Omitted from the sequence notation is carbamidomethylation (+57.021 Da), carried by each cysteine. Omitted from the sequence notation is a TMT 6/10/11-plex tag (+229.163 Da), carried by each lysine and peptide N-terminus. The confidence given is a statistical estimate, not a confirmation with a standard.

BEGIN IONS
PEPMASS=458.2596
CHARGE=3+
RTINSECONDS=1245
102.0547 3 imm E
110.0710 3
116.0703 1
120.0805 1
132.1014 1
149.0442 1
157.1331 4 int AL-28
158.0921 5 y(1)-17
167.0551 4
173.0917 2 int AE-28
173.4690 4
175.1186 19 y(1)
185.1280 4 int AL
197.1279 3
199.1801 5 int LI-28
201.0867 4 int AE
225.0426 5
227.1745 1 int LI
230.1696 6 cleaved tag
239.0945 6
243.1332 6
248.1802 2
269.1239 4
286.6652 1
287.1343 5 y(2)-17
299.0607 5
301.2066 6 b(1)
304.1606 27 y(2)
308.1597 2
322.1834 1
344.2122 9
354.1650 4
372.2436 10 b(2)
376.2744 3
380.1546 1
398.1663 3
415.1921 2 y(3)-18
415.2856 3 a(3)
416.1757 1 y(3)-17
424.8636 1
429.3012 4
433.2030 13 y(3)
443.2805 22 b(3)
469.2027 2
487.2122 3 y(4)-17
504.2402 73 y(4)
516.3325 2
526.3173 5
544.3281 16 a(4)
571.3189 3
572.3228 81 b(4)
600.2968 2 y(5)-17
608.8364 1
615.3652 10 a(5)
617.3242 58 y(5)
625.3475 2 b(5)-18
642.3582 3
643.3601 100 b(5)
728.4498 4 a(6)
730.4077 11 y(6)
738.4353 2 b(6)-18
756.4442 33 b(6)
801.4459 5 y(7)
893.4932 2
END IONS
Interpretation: AAAEALIAEER (prob. 0.99)
Modifications: only the fixed ones | Chemical formula: C56[13C]4H102N15[15N]O20 | Calculated mass: 1371.7561 Da | Precursor mass error: +0.6 ppm | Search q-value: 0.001 | From protein: Pre-mRNA-splicing factor SPF27 (CTHT_0052340, G0SDM8) | Neutral mass: 1371.757 Da | Stretches of unproven order: none

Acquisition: Species sampled: Thermochaetoides thermophila. Experimental condition: strain: CGMCC 3.17990; material: mycelium; medium: CCM medium; time: 3 days growth; temperature: 30, 50 and 55 °C mixed in one TMT set; fraction: 3. Proteins were digested with trypsin. Setup: Q Exactive Plus, HCD.